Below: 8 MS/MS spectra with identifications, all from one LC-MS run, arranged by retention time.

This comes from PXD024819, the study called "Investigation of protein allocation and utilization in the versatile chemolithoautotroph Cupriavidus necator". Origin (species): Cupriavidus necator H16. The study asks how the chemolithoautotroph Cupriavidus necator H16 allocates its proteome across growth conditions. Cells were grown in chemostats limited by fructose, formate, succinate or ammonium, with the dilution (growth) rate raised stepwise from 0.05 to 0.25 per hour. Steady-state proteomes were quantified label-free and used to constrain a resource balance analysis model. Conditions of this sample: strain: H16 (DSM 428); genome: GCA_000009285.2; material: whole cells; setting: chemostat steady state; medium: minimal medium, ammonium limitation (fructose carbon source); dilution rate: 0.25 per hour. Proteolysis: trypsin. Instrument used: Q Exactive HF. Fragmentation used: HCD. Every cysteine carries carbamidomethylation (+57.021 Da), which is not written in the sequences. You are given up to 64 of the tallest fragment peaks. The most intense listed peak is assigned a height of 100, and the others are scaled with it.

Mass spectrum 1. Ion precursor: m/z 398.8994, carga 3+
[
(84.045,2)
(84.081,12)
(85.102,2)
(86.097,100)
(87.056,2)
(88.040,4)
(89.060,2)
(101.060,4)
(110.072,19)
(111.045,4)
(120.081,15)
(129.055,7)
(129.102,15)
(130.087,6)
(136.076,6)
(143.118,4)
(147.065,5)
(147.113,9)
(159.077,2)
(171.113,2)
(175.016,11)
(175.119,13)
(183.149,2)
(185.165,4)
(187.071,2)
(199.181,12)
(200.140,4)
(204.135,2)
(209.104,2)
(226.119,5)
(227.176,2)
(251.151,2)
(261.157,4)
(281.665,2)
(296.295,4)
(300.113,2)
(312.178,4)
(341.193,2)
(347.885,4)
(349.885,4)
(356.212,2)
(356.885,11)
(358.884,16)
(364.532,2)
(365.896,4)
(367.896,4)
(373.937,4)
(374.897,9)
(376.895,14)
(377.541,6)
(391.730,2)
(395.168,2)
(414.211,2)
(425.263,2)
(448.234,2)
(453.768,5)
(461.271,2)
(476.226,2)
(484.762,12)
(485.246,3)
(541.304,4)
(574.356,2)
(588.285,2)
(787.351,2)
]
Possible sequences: {"ILGEAHITVNK": "99%"}
Modifications: none; Formula: C53H91N15O16; Monoisotopic mass: 1193.6768 Da; Precursor mass error: -0.4 ppm; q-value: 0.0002; Taxon: Cupriavidus necator
Peaks accounted for:
86.10  L/I immonium
110.07  H immonium
129.10  y1-H2O
199.18  a2
84.08  K-NH3 immonium
484.76  y9^2+
147.11  y1
130.09  y1-NH3
143.12  internal-LG-CO
541.30  y10^2+
261.16  y2
227.18  b2
209.10  internal-AH
159.08  internal-GE-CO
251.15  internal-HI
171.11  internal-LG
574.36  y5
356.21  y6^2+
391.73  y7^2+
84.05  E-H2O immonium
187.07  internal-GE
87.06  N immonium
461.27  y4
395.17  internal-GEAH

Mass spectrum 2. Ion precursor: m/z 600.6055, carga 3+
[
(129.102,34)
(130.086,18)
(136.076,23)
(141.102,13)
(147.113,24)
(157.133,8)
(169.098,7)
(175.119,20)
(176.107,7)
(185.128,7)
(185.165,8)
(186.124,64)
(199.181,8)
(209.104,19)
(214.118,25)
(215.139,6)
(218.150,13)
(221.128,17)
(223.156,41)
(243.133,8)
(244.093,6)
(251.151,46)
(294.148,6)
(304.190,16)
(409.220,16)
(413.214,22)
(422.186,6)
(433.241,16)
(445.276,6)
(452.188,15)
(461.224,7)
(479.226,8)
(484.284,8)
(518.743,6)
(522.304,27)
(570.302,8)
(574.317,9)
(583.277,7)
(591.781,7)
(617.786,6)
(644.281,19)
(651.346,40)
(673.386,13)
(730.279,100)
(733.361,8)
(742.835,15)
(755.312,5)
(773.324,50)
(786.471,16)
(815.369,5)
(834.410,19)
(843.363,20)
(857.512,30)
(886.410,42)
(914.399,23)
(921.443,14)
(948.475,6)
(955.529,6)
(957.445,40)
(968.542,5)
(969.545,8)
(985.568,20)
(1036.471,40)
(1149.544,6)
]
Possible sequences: {"HADAGYDIAIECAHEK": "99%"}
Modifications: only the fixed ones; Formula: C76H114N22O27S; Monoisotopic mass: 1798.7944 Da; Precursor mass error: +0.1 ppm; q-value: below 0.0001; Taxon: Cupriavidus necator
Peaks accounted for:
730.28  b7
773.32  y6
886.41  y7
957.45  y8
129.10  y1-H2O
147.11  y1
136.08  Y immonium
914.40  b9
413.21  y3
843.36  b8
644.28  y5
209.10  b2
130.09  y1-NH3
452.19  b5
479.23  y8^2+
244.09  internal-DAG
422.19  b8^2+
755.31  y6-H2O
815.37  a8

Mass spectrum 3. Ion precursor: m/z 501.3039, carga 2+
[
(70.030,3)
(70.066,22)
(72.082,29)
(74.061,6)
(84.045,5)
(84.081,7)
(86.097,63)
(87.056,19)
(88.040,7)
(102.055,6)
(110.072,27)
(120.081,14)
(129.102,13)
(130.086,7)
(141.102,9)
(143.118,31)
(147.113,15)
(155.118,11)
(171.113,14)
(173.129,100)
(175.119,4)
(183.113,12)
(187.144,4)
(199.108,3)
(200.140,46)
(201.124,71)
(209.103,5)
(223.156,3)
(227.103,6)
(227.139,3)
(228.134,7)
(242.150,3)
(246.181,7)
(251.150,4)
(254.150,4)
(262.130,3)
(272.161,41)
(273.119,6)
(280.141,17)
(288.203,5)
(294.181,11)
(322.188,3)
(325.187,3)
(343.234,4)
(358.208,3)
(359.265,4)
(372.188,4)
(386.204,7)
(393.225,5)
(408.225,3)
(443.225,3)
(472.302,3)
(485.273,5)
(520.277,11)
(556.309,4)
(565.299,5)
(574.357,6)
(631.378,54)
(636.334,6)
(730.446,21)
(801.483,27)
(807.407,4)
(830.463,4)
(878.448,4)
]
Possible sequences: {"SLAVGGSAIVK": "99%"}
Modifications: none; Formula: C44H80N12O14; Monoisotopic mass: 1000.5917 Da; Precursor mass error: +1.5 ppm; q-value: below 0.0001; Taxon: Cupriavidus necator
Peaks accounted for:
173.13  a2
201.12  b2
86.10  L/I immonium
631.38  y7
272.16  b3
143.12  internal-AV-CO
72.08  V immonium
801.48  y9
730.45  y8
147.11  y1
171.11  internal-AV
129.10  y1-H2O
183.11  b2-H2O
84.08  K-NH3 immonium
246.18  y2
130.09  y1-NH3
228.13  internal-AVG
574.36  y6
273.12  internal-GGSA
485.27  b6
254.15  b3-H2O
359.27  y3

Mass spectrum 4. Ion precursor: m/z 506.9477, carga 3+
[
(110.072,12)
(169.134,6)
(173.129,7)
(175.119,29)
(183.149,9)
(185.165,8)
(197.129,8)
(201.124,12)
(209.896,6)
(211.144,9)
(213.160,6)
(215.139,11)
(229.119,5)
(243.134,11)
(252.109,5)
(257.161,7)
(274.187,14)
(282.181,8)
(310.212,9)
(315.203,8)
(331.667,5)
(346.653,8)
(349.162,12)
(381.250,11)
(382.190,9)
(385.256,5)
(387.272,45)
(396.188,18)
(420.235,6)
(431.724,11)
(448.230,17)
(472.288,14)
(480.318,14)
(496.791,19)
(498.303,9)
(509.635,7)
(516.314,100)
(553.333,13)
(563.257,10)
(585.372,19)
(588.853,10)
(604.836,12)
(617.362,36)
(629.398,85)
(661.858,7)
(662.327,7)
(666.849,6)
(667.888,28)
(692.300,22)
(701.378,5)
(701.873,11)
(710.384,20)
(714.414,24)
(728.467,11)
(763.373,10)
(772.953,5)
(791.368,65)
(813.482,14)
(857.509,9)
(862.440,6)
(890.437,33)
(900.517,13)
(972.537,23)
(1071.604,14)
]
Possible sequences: {"VPNHVDEVLEIVR": "99%"}
Modifications: none; Formula: C67H111N19O21; Monoisotopic mass: 1517.8202 Da; Precursor mass error: +0.7 ppm; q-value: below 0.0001; Taxon: Cupriavidus necator
Peaks accounted for:
516.31  y4
629.40  y5
791.37  b7
387.27  y3
890.44  b8
175.12  y1
972.54  y8
692.30  internal-PNHVDE
710.38  y12^2+
396.19  b7^2+
448.23  b4
274.19  y2
1071.60  y9
349.16  internal-PNH
201.12  internal-EV-CO
110.07  H immonium
604.84  y10^2+
243.13  internal-LE
215.14  internal-LE-CO
728.47  y6
701.87  y12-NH3^2+
563.26  internal-PNHVD
763.37  a7
498.30  y4-H2O
857.51  y7
197.13  b2
185.17  internal-VL-CO
315.20  y5^2+
661.86  y11^2+
257.16  y2-NH3
662.33  b6
169.13  a2
862.44  a8
213.16  internal-VL
420.24  a4
229.12  internal-EV
331.67  b6^2+
252.11  internal-NH
701.38  y12-H2O^2+

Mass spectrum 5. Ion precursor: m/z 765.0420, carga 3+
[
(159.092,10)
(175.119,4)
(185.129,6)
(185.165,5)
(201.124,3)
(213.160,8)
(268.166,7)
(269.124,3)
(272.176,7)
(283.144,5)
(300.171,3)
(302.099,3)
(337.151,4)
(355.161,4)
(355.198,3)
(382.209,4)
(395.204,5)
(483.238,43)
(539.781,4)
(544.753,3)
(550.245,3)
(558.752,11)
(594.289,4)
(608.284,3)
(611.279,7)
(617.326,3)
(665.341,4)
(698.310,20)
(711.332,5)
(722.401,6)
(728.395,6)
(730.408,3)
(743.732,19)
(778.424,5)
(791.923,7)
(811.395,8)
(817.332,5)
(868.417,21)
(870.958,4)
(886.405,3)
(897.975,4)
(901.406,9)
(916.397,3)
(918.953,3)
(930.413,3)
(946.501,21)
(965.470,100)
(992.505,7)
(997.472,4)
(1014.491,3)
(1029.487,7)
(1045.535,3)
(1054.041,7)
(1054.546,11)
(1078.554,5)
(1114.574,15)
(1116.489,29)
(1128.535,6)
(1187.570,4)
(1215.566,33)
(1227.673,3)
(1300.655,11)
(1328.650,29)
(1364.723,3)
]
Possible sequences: {"WIEERGDTEVLPGLSSEYGR": "99%"}
Modifications: none; Formula: C100H153N27O35; Monoisotopic mass: 2292.1022 Da; Precursor mass error: +0.8 ppm; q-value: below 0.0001; Taxon: Cupriavidus necator
Peaks accounted for:
965.47  y9
483.24  y9^2+
1215.57  b10
1328.65  b11
1116.49  b9
868.42  y8
698.31  y6
1300.66  a11
558.75  b9^2+
159.09  W immonium
213.16  internal-VL
811.40  y7
611.28  y5
272.18  a2
268.17  internal-LPG
185.17  internal-VL-CO
1078.55  y10
395.20  y3
175.12  y1
1187.57  a10
997.47  y18^2+
539.78  y10^2+
201.12  internal-LS
886.41  b7
355.20  internal-PGLS
300.17  b2
608.28  b10^2+

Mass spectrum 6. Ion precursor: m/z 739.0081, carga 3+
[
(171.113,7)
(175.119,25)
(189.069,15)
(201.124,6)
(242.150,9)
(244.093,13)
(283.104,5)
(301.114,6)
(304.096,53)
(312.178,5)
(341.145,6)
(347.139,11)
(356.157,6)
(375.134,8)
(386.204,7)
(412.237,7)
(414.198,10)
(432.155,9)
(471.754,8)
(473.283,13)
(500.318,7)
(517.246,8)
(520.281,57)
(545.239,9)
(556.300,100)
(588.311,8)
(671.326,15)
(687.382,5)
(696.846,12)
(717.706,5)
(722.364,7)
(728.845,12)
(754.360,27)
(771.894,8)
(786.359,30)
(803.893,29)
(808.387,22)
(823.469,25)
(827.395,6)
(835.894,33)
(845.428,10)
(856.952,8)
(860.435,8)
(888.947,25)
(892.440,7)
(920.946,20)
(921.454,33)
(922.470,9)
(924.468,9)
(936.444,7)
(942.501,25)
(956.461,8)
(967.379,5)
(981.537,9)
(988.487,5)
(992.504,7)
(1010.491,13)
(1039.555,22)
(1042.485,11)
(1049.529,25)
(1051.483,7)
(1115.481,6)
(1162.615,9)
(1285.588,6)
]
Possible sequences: {"MGDAGLVDM[Oxidation]M[Oxidation]LGALHDPFHR": "99%"}
Modifications: oxidation on M9 and oxidation on M10; Formula: C94H147N27O29S3; Monoisotopic mass: 2214.0020 Da; Precursor mass error: +0.2 ppm; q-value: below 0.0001; Taxon: Cupriavidus necator
Peaks accounted for:
556.30  y4
304.10  b3
921.45  y16^2+ isotope
835.89  y14^2+
786.36  y13^2+
803.89  y14-CH4SO^2+
754.36  y13-CH4SO^2+
175.12  y1
1049.53  y9
888.95  y16-CH4SO^2+
808.39  y6
920.95  y16^2+
671.33  y5
189.07  b2
1010.49  y19-CH4SO^2+
244.09  internal-GDA
696.85  y12-CH4SO^2+
728.85  y12^2+
347.14  a4
1042.49  y19^2+
432.16  b5
242.15  internal-AGL
924.47  y17-CH4SO^2+
545.24  b6
1162.62  y10
860.44  y15-CH4SO^2+
517.25  a6
375.13  b4
956.46  y17^2+
892.44  y15^2+
992.50  y8
171.11  internal-GL
301.11  internal-GDAG
312.18  y2

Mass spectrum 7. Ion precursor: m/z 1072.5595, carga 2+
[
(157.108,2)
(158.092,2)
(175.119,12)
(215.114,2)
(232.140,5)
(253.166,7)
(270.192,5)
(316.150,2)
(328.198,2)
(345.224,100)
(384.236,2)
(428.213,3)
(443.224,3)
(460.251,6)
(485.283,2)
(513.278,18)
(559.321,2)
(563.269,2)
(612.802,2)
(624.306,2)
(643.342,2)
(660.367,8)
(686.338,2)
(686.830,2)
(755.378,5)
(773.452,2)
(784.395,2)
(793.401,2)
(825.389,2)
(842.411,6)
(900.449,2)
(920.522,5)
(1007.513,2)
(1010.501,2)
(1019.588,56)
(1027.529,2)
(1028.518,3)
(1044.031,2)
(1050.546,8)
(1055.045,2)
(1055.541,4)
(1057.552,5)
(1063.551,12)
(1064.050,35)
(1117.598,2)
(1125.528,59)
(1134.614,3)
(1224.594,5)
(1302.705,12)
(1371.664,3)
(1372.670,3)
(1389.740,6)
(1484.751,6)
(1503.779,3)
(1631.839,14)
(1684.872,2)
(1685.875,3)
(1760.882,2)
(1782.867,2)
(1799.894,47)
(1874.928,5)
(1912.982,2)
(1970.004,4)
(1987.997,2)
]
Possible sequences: {"IRNEGANSPADVFITVDIGR": "99%"}
Modifications: none; Formula: C92H150N28O31; Monoisotopic mass: 2143.1022 Da; Precursor mass error: +1.1 ppm; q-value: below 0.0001; Taxon: Cupriavidus necator
Peaks accounted for:
345.22  y3
1125.53  b11
1019.59  y9
1799.89  b17
1064.05  precursor-NH3^2+
513.28  b4
1631.84  y16
1063.55  precursor-H2O^2+
1302.71  y12
175.12  y1
660.37  y6
253.17  b2-NH3
460.25  y4
842.41  b8
1389.74  y13
1484.75  b14
270.19  b2
232.14  y2
920.52  y8
1874.93  y18
1224.59  b12
755.38  b7
1970.00  b19
1372.67  b13 isotope
1371.66  b13
1503.78  y14
1685.88  b16 isotope
443.22  y4-NH3
1134.61  y10
485.28  a4
773.45  y7
900.45  b17^2+
328.20  y3-NH3
215.11  y2-NH3
559.32  y5
643.34  y6-NH3
1010.50  b10
158.09  y1-NH3
686.34  b13^2+
784.40  b15-H2O^2+
384.24  b3
612.80  b12^2+
1684.87  b16
624.31  b6-NH3
1760.88  y17
563.27  b11^2+
825.39  b8-NH3
1782.87  b17-NH3
793.40  b15^2+
1912.98  b18
316.15  internal-TVD
157.11  y1-H2O
1117.60  y10-NH3

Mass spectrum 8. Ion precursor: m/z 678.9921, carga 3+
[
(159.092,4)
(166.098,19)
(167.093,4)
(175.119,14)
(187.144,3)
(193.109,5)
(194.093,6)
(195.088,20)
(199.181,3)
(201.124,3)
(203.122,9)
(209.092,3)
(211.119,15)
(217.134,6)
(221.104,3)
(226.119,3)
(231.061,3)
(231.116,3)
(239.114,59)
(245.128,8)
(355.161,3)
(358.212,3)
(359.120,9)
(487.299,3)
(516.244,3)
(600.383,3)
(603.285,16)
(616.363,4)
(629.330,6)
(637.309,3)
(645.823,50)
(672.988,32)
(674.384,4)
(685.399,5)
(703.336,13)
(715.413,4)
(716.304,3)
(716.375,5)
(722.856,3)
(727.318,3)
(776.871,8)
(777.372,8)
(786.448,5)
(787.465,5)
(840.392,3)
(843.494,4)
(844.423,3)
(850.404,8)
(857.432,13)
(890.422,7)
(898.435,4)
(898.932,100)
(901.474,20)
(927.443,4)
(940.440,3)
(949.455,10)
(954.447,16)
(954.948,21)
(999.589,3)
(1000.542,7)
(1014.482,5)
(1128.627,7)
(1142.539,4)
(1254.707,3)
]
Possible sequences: {"VGDPFILDSSCQLGNEQR": "90%"}
Modifications: only the fixed ones; Formula: C85H135N25O31S; Monoisotopic mass: 2033.9477 Da; Precursor mass error: +3.3 ppm; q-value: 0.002; Taxon: Cupriavidus necator
Peaks accounted for:
672.99  precursor-H2O^3+
603.29  y5
175.12  y1
857.43  b8
629.33  b6
716.38  y6
844.42  y7
516.24  b5